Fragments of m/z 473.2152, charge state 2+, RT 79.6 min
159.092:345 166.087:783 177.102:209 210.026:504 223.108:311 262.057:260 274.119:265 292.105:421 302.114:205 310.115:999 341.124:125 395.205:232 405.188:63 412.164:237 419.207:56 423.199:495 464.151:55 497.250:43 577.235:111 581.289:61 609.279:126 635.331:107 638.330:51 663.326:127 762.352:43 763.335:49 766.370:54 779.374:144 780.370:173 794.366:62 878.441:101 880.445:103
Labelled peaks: y1 +F at 166.09, y2 +G at 223.11, b3 +GDH at 310.12, b4 +L at 423.20, b5 +W at 609.28, b3-H2O at 292.11, b4-H2O at 405.19, a4 at 395.21, imm. W at 159.09
Peptide: GDHLWNGF (prob. 99%)
PTMs: none
Calculated monoisotopic mass: 944.4141 Da
Intensity explained: 55%
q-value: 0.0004
Peptide ends: one end was not made by the enzyme
Order taken from the database: G1-H3

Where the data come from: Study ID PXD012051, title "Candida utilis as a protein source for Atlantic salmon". The analysed material came from Salmo salar. The sample: material: blood plasma. The enzyme used for digestion was trypsin. Which instrument? Q Exactive.